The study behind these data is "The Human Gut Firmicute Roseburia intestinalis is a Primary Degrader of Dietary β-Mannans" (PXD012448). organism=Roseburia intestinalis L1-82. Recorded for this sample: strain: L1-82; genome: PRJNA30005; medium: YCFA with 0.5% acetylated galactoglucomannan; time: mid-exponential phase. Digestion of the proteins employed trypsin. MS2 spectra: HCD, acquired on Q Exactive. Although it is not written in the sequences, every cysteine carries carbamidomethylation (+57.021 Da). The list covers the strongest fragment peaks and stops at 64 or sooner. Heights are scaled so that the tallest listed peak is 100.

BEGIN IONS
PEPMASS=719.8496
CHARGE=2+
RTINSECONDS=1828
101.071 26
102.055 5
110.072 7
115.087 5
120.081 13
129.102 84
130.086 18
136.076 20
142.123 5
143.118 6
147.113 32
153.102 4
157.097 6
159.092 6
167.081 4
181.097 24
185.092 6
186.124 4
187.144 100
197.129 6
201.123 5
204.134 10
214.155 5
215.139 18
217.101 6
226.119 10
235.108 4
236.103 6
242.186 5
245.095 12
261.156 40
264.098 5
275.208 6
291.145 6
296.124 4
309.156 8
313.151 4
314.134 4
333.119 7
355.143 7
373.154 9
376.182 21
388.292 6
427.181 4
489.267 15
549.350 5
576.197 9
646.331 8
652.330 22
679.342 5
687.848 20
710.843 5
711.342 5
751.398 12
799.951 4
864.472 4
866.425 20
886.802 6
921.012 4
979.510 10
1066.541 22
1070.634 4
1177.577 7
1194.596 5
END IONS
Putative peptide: M[Oxidation]PQSIDVYLDGGK
Est. probability: 99%
Close rivals: none
Modified residues: oxidation on M1
Molecular formula: C62H99N15O22S
Monoisotopic mass: 1437.6810 Da
Mass error: +2.5 ppm
Cleavages seen: 12 of 12
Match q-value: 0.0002
Order not shown by the fragments: none
Marked peaks: 147.113 -> y1, 204.134 -> y2, 261.156 -> y3, 376.182 -> y4, 489.267 -> y5, 652.330 -> y6, 751.398 -> y7, 866.425 -> y8, 979.510 -> y9, 1066.541 -> y10, 1194.596 -> y11, 646.331 -> y12++, 245.095 -> b2, 373.154 -> b3, 129.102 -> y1-H2O, 130.086 -> y1-NH3, 186.124 -> y2-H2O, 1177.577 -> y11-NH3, 181.097 -> b2-CH4SO, 309.156 -> b3-CH4SO, 355.143 -> b3-H2O, 217.101 -> a2, 687.848 -> precursor-CH4SO++, 710.843 -> precursor-H2O++, 313.151 -> internal PQS, 101.071 -> imm(Q), 136.076 -> imm(Y), 711.342 -> precursor-H2O++ isotope